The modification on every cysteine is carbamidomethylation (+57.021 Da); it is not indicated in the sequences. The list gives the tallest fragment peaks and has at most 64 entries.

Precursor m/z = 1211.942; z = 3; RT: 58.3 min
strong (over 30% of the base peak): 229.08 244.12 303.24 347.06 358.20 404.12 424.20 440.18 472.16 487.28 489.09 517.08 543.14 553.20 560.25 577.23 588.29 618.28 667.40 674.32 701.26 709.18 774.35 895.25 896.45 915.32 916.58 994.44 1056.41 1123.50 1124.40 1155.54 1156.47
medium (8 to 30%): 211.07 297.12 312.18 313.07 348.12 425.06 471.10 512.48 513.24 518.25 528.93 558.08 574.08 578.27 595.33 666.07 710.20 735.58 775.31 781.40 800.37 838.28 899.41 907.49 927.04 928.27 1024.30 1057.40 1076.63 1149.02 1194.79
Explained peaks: 303.24: y3; 487.28: y5; 774.35: y8; 667.40: y13++; 244.12: b2; 595.33: b5; 781.40: b7; 1056.41: b9; 528.93: b9++; 1155.54: b10; 1057.40: b9 isotope; 1156.47: b10 isotope
Best hit: NEITHADFQVVNMSEDIEVEVPIHLTGEAIGVK
Estimated probability: 0.90
Other possibilities: -
Modifications: none; Molecular formula: C159H253N41O54S; Theoretical neutral mass: 3632.8032 Da; Source protein: General stress protein Ctc (ctc, P14194); Organism: Bacillus subtilis

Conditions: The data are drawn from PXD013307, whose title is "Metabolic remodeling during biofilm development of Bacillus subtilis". The specimen is from Bacillus subtilis subsp. subtilis NCIB 3610 = ATCC 6051 = DSM 10. Recorded for this sample: strain: NCIB 3610; material: pellicle biofilm cells; time: 28 h. Digest: trypsin. Precursor fragmentation: HCD. Fragment m/z values are accurate only to about 0.5.